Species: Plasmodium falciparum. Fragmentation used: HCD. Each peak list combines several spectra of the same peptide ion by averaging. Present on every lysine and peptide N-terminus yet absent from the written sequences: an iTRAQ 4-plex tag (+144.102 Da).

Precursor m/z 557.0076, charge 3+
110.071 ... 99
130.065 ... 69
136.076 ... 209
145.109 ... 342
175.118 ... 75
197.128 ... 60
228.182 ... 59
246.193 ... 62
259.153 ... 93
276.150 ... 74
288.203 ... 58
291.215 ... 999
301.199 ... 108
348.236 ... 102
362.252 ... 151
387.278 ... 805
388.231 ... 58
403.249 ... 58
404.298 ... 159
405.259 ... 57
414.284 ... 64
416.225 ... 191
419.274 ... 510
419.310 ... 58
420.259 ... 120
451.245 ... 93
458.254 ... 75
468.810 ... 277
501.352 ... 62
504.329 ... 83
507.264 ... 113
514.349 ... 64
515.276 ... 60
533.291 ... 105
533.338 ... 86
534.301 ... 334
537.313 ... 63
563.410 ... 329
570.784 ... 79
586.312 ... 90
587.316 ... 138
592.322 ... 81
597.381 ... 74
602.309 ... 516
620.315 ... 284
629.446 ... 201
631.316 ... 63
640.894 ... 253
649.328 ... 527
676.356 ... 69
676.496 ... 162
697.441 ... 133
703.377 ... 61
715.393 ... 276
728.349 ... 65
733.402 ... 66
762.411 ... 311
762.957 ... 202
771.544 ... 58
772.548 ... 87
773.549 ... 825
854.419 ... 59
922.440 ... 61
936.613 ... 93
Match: MISGSLYPLKK (99%)
Mods: only the fixed ones
Molecular formula: C69[13C]9H133N16[15N]3O18S
Matched intensity: 54%
Bonds covered: 10 of 10
Residues the ladder does not order: none
Peak annotations: 291.215 y(1); 773.549 y(4); 387.278 y(4)++; 602.309 b(5)-H2O; 145.109 tag ion; 563.410 y(2); 620.315 b(5); 468.810 y(5)++; 715.393 b(6)-H2O; 640.894 y(9)++; 136.076 Imm-Y; 676.496 y(3); 697.441 y(10)++; 533.291 b(4); 936.613 y(5); 592.322 a(5); 458.254 b(3)-H2O; 276.150 b(1); 597.381 y(8)++; 733.402 b(6); 515.276 b(4)-H2O